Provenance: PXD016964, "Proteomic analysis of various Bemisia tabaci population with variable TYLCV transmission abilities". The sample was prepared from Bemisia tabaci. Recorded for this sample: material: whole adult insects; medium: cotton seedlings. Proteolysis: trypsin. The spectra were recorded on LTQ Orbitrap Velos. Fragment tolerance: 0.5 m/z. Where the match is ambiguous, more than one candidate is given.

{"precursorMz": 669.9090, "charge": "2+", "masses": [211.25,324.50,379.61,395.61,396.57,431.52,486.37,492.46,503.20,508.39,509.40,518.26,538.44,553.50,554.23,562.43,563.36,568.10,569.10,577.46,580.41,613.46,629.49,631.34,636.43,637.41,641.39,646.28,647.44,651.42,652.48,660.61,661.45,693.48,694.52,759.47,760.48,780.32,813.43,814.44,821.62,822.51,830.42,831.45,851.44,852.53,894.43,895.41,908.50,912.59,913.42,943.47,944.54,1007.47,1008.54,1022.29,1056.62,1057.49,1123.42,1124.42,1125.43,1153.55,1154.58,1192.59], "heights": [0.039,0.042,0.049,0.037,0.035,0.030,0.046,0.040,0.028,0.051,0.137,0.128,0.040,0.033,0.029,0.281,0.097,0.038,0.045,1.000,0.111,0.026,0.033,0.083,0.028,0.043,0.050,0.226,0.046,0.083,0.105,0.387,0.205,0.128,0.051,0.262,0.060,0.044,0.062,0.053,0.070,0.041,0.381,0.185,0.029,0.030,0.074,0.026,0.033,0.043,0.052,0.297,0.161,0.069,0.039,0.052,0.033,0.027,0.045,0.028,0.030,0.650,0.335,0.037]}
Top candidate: GKPIIALQSVNAK
Confidence: high, 99%
Error: +0.3 ppm; Share of listed intensity explained: 75%; Bond coverage: 11 of 12; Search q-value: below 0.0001; Measured neutral mass: 1337.803 Da; Stretches of unproven order: N11-A12
Peak identities:
492.46: b5-17
509.40: b5
518.26: y5
562.43: b6-18
577.46: y11^2
580.41: b6
641.39: y12^2
646.28: y6
647.44: y6 M+1
660.61: precursor-18^2
693.48: b7
694.52: b7 M+1
759.47: y7
760.48: y7 M+1
813.43: y8-17
821.62: b8
822.51: b8 M+1
830.42: y8
831.45: y8 M+1
908.50: b9
943.47: y9
944.54: y9 M+1
1007.47: b10
1008.54: b10 M+1
1056.62: y10
1057.49: y10 M+1
1153.55: y11
1154.58: y11 M+1
1192.59: b12